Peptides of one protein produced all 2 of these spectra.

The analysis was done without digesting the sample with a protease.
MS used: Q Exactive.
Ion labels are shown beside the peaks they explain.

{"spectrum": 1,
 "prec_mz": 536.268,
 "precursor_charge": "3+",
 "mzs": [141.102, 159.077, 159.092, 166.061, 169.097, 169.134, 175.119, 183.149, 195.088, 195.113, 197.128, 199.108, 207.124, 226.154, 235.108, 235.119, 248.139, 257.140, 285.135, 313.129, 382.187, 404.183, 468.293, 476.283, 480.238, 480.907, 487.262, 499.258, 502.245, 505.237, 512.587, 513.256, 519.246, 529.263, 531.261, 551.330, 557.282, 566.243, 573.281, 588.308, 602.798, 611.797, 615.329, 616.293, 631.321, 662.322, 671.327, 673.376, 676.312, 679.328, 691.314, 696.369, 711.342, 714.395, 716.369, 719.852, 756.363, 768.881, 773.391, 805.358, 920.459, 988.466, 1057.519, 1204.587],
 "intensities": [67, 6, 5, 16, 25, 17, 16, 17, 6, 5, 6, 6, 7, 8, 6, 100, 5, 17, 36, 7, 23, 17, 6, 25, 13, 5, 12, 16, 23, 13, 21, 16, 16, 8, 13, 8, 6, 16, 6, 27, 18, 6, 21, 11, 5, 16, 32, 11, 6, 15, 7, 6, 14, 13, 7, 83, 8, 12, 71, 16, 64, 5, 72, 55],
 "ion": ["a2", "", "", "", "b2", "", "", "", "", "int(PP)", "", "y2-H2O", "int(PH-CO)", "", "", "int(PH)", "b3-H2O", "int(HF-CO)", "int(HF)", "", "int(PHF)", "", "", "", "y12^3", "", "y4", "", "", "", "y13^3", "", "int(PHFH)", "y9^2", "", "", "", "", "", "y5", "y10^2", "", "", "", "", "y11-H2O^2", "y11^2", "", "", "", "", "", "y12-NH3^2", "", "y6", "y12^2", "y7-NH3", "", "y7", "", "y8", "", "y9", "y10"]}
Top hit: APPHFHFGQTNRTP - 99%

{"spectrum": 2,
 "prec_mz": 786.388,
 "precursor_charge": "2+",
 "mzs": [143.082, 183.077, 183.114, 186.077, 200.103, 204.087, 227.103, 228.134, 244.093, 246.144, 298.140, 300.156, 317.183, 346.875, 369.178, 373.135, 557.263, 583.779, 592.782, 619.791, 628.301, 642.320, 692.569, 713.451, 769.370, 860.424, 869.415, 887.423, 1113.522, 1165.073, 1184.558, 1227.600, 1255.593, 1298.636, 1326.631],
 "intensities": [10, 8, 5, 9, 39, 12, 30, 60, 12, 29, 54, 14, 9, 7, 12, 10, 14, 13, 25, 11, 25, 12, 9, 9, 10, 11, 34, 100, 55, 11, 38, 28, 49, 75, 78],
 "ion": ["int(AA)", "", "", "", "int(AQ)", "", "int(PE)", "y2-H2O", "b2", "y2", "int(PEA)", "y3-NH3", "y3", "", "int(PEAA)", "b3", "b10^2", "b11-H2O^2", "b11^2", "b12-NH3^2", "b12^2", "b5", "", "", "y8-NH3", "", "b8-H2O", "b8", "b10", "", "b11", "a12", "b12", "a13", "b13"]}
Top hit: NEELRGSTPEAAAQV - 99%

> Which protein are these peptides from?
Elongation factor 1-gamma (Eef1g, Q9D8N0, Mus musculus).

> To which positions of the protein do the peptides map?
APPHFHFGQTNRTP (34-47), NEELRGSTPEAAAQV (81-95).

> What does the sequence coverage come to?
7% of the sequence (29 out of 437 residues).